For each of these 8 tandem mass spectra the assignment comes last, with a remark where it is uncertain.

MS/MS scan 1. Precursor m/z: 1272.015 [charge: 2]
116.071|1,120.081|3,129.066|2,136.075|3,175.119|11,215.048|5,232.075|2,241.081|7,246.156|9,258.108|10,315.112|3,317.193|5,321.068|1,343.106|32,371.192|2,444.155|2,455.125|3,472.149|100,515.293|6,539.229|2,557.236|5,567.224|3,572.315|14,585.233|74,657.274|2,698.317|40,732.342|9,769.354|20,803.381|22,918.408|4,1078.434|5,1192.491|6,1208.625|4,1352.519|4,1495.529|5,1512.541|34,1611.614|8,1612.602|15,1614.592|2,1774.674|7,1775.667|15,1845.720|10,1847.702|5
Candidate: C[+39.9949]AQELLAYVC[+57.0215]C[+57.0215]NC[+57.0215]DAC[+57.0215]GPTAAR
Match confidence: 75%
Other possibilities: none of these (25%)
Ions assigned: 136.075 immonium Y, 175.119 y_1, 215.048 b_2, 232.075 int AC[+57.0215], 246.156 y_2, 258.108 int QE, 315.112 a_3, 317.193 y_3, 321.068 int C[+57.0215]C[+57.0215], 343.106 b_3, 371.192 int QEL, 444.155 a_4, 455.125 b_4-NH3, 472.149 b_4, 515.293 y_5, 557.236 a_5, 567.224 b_5-H2O, 572.315 y_6, 585.233 b_5, 698.317 b_6, 732.342 y_7, 769.354 b_7, 803.381 y_8, 918.408 y_9, 1078.434 y_10, 1192.491 y_11, 1352.519 y_12, 1495.529 y_13-NH3, 1512.541 y_13, 1611.614 y_14, 1774.674 y_15, 1845.720 y_16

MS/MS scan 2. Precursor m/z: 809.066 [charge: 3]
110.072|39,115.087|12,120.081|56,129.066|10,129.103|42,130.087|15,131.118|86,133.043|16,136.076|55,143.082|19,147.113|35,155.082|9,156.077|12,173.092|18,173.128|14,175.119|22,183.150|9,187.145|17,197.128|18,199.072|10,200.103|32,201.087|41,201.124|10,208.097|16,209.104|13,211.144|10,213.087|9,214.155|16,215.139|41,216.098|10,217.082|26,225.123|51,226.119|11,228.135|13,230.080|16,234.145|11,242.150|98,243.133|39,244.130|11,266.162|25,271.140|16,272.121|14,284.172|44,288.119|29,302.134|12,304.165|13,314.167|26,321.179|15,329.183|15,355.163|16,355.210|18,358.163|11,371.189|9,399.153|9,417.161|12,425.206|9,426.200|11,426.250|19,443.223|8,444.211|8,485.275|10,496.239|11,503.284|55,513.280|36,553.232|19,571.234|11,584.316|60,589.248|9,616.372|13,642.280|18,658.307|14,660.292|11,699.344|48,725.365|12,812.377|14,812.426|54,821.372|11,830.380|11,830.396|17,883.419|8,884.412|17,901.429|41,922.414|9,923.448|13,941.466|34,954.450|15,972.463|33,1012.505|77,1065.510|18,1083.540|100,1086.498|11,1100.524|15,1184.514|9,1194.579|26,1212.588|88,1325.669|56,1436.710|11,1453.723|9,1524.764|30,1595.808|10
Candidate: LQSEAETAAAQLEAAELN[+0.9840]ASAAHK
Match confidence: 99%
PTMs: deamidation on N18
Residues the ladder does not order: L1-Q2, E4-E6, T7-A8
Ions assigned: 110.072 immonium H, 115.087 int AA-CO, 129.103 y_1-H2O, 130.087 y_1-NH3, 143.082 int AA, 147.113 y_1, 155.082 int TA-H2O, 173.092 int TA, 199.072 int SE-H2O, 200.103 int AQ, 201.087 int EA, 209.104 int AH, 214.155 a_2, 215.139 int LE-CO, 216.098 int QS, 217.082 int SE, 225.123 b_2-NH3, 226.119 int TAA-H2O, 242.150 b_2, 243.133 int LE, 244.130 int TAA, 266.162 y_2-H2O, 271.140 int AAQ, 284.172 y_2, 288.119 int SEA, 302.134 int AET, 329.183 b_3, 355.210 y_3, 358.163 int ELN[+0.9840], 417.161 int SEAE, 426.250 y_4, 513.280 y_5, 584.316 y_6, 658.307 b_6, 699.344 y_7, 812.377 b_8-H2O, 812.426 y_8, 830.396 b_8, 883.419 b_9-H2O, 884.412 b_9-NH3, 901.429 b_9, 923.448 y_9-H2O, 941.466 y_9, 954.450 b_10-H2O, 972.463 b_10, 1012.505 y_10, 1083.540 y_11, 1100.524 b_11, 1194.579 y_12-H2O, 1212.588 y_12, 1325.669 y_13, 1436.710 y_14-NH3, 1453.723 y_14, 1524.764 y_15, 1595.808 y_16

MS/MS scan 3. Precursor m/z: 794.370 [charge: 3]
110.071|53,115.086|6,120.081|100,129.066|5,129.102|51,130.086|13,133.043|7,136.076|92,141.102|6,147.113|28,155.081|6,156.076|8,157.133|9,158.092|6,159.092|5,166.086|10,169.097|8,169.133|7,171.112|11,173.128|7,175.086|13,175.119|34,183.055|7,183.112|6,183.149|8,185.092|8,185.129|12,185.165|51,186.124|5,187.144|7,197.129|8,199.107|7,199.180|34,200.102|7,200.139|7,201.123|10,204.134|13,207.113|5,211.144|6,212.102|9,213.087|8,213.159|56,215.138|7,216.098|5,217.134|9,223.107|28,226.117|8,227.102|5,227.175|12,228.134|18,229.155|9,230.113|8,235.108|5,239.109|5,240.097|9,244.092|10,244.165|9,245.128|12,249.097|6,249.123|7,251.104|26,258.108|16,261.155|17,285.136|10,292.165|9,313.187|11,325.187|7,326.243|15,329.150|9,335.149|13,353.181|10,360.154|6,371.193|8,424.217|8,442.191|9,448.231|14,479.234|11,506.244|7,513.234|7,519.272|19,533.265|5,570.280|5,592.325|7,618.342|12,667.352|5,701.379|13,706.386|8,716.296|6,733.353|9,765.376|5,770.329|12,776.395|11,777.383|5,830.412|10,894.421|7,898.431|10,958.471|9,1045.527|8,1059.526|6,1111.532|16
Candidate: INHNINFEEFTQEM[+15.9949]VAIC[+57.0215]R
Match confidence: 99%
PTMs: oxidation on M14 and carbamidomethylation on C18
Residues the ladder does not order: I1-N2, H3-N4, N6-E9, F10-Q12
Ions assigned: 110.071 immonium H, 120.081 immonium F, 133.043 immonium C(cam), 158.092 y_1-NH3, 175.119 y_1, 200.139 a_2, 228.134 b_2, 335.149 y_2, 448.231 y_3, 479.234 b_4, 519.272 y_4, 592.325 b_5, 618.342 y_5, 701.379 y_6-CH4SO, 765.376 y_6, 894.421 y_7, 1059.526 y_9-CH4SO, 1111.532 b_9

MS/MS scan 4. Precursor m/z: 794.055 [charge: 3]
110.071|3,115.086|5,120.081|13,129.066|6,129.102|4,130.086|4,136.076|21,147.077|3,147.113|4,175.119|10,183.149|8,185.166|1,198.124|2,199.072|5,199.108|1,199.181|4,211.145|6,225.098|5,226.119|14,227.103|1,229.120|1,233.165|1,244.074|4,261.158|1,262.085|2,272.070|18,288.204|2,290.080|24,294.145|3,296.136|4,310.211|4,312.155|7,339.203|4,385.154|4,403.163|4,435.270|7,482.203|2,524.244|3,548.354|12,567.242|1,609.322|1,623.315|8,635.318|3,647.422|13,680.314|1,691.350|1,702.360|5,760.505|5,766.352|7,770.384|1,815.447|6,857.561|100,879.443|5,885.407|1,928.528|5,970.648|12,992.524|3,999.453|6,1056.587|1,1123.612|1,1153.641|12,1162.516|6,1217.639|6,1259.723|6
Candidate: SHALDVFDNYPQLLMEM[+15.9949]ALR via the M+1 peak
Match confidence: 95%
Other possibilities: SHALDVFDNYPQLLM[+15.9949]EMALR via the M+1 peak (5%)
Localization is not certain.
PTMs: oxidation on M17
Residues the ladder does not order: S1-H2, L4-D5, P11-Q12, E16-A18
Ions assigned, assuming the first: 110.071 immonium H, 120.081 immonium F, 136.076 immonium Y, 175.119 y_1, 225.098 b_2, 288.204 y_2, 296.136 b_3, 339.203 int PQL, 524.244 b_5, 609.322 y_10++, 623.315 b_6, 635.318 y_5, 702.360 y_6-CH4SO, 766.352 y_6, 770.384 b_7, 815.447 y_7-CH4SO, 879.443 y_7, 885.407 b_8, 928.528 y_8-CH4SO, 992.524 y_8, 999.453 b_9, 1056.587 y_9-CH4SO, 1153.641 y_10-CH4SO, 1162.516 b_10, 1217.639 y_10

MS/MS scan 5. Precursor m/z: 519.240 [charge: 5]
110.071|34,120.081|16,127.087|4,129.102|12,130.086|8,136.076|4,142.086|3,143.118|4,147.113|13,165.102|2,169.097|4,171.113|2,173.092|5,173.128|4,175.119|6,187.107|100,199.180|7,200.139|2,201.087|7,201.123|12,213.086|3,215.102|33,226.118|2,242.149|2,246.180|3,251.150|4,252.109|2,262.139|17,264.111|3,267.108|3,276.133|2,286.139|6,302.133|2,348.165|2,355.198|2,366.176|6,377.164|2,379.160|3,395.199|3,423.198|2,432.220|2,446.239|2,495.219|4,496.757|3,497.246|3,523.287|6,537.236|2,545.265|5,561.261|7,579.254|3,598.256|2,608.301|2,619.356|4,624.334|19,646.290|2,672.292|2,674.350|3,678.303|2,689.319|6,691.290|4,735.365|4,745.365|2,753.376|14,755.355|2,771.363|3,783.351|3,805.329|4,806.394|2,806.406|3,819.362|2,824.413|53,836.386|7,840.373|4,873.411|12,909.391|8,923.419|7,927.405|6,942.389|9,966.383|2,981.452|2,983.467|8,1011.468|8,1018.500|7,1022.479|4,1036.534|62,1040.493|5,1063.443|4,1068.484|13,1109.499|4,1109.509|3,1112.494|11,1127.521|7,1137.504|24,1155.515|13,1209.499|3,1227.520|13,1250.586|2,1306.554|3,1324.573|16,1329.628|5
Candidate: DLHELHEHGSLPN[+0.9840]GLHNGQEDDK
Match confidence: 90%
PTMs: deamidation on N13
Residues the ladder does not order: D1-H3, E7-H8, G14-L15, G18-E20
Ions assigned: 110.071 immonium H, 129.102 y_1-H2O, 130.086 y_1-NH3, 147.113 y_1, 201.123 a_2, 262.139 y_2, 286.139 int N[+0.9840]GL, 348.165 b_3-H2O, 355.198 int GSLP, 366.176 b_3, 377.164 y_3, 423.198 int N[+0.9840]GLH, 495.219 b_4, 608.301 b_5, 691.290 y_6, 745.365 b_6, 805.329 y_7, 942.389 y_8, 983.467 a_8, 1011.468 b_8, 1040.493 a_9, 1068.484 b_9, 1112.494 y_10, 1127.521 a_10, 1137.504 b_10-H2O, 1155.515 b_10, 1227.520 y_11, 1250.586 b_11-H2O, 1306.554 y_12-H2O, 1324.573 y_12

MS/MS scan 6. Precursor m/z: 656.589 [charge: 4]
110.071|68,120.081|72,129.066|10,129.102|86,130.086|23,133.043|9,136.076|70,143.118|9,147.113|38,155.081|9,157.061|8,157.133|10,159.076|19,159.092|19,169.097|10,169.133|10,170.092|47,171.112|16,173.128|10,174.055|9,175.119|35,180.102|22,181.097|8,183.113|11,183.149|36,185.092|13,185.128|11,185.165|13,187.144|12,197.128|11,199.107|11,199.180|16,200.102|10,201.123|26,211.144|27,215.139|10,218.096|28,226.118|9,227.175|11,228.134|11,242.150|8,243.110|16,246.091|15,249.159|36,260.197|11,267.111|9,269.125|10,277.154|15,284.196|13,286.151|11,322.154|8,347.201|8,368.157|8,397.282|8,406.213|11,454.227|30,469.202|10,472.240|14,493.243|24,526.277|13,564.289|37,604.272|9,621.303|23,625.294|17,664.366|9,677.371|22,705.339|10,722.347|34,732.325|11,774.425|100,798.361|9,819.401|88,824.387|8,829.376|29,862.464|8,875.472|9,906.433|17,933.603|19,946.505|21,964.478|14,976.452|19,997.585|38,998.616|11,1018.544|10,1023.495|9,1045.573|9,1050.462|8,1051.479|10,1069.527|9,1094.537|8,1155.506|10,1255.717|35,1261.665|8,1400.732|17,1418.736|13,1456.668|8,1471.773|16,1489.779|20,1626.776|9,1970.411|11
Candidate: EVKDPLIVSHWNALNSPTQSC[+57.0215]VK via the M+1 peak
Match confidence: 90%
PTMs: carbamidomethylation on C21
Residues the ladder does not order: E1-D4, P5-N12, L14-N15, C21-V22
Ions assigned: 110.071 immonium H, 129.102 y_1-H2O, 130.086 y_1-NH3, 133.043 immonium C(cam), 147.113 y_1, 159.092 immonium W, 201.123 a_2, 406.213 y_3, 454.227 b_4-H2O, 472.240 b_4, 493.243 y_4, 604.272 y_5-NH3, 621.303 y_5, 664.366 b_6-H2O, 722.347 y_6, 819.401 y_7, 906.433 y_8, 1400.732 b_12-H2O, 1418.736 b_12, 1471.773 b_13-H2O, 1489.779 b_13

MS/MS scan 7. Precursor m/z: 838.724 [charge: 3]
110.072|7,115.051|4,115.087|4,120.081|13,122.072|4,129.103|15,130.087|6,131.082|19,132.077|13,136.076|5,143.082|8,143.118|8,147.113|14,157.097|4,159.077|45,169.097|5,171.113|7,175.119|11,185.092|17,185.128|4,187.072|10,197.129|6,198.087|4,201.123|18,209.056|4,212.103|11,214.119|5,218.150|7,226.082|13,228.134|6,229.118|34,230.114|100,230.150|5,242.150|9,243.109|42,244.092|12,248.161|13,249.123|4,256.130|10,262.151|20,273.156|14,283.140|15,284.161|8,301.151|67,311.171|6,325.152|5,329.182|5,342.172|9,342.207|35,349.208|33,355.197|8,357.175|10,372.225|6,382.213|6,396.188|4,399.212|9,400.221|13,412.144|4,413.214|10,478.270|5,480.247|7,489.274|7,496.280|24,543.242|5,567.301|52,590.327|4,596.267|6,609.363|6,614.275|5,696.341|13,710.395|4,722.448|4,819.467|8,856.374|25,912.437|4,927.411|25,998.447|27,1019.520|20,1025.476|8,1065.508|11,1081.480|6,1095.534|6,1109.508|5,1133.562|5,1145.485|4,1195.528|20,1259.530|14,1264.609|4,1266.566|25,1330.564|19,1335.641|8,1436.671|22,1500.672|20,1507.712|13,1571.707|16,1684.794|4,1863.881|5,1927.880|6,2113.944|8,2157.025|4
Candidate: SAAAVGEGGELAGLANM[+15.9949]AAC[+57.0215]EPAHSR via the M+1 peak
Match confidence: 99%
PTMs: oxidation on M17 and carbamidomethylation on C20
Residues the ladder does not order: S1-A2, G6-E7, G8-E10, G13-L14, P22-A23
Ions assigned: 110.072 immonium H, 115.051 int GG, 115.087 int AA-CO, 129.103 int VG-CO, 131.082 a_2, 143.082 int AA, 143.118 int AV-CO, 157.097 int VG, 159.077 b_2, 169.097 int PA, 171.113 int AV, 175.119 y_1, 185.128 int LA, 187.072 int GE, 212.103 b_3-H2O, 214.119 int AAA, 226.082 int GEG-H2O, 228.134 int AVG, 230.114 b_3, 242.150 int AAV, 244.092 int GEG, 262.151 y_2, 273.156 a_4, 283.140 b_4-H2O, 301.151 b_4, 357.175 int AVGE, 372.225 a_5, 382.213 b_5-H2O, 399.212 y_3, 400.221 b_5, 567.301 y_5, 696.341 y_6, 856.374 y_7, 927.411 y_8, 998.447 y_9, 1081.480 y_10-CH4SO, 1145.485 y_10, 1195.528 y_11-CH4SO, 1259.530 y_11, 1266.566 y_12-CH4SO, 1330.564 y_12, 1436.671 y_14-CH4SO, 1500.672 y_14, 1507.712 y_15-CH4SO, 1571.707 y_15, 1684.794 y_16, 1863.881 y_19-CH4SO, 1927.880 y_19, 2113.944 y_21

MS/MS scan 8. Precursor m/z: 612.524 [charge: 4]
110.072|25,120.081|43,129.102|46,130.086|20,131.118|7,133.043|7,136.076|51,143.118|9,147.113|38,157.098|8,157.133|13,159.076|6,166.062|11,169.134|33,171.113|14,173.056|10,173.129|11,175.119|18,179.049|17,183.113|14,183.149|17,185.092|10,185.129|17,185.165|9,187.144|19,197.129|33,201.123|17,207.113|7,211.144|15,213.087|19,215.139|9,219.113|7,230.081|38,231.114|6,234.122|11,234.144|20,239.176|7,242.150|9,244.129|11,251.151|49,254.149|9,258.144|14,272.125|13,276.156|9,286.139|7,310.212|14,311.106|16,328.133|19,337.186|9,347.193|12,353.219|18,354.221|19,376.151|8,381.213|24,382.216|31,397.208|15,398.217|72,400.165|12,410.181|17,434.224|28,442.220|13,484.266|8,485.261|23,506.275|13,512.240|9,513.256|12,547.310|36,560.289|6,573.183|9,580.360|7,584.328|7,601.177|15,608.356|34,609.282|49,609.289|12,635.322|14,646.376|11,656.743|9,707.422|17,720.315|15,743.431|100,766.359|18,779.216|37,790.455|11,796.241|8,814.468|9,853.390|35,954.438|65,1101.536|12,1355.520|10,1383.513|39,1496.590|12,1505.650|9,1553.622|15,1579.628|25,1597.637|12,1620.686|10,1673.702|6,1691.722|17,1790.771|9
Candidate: LGDNEGAVADC[+57.0215]TAALTLQPDYSK with a calcium ion in place of two protons (+37.947 Da) (unlocalised)
Match confidence: 90%
Ions assigned: 129.102 y_1-H2O, 130.086 y_1-NH3, 133.043 immonium C(cam), 136.076 immonium Y, 143.118 a_2, 147.113 y_1, 171.113 b_2, 234.144 y_2, 258.144 a_3, 286.139 b_3, 397.208 y_3, 512.240 y_4, 609.289 y_5, 720.315 y_6-NH3, 1355.520 a_14, 1383.513 b_14, 1496.590 b_15, 1579.628 b_16-H2O, 1597.637 b_16, 1620.686 y_14, 1673.702 y_15-H2O, 1691.722 y_15, 1790.771 y_16

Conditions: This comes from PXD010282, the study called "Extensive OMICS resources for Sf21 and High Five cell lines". Organisms in this study: Spodoptera frugiperda and Trichoplusia ni. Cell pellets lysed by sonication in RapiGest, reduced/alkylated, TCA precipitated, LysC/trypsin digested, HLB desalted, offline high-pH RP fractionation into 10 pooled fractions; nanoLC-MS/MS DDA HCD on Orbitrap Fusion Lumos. Enzymatic digestion was performed using trypsin. These are deconvoluted peaks, so an ion of higher charge, the precursor included, can appear at its 1+ m/z.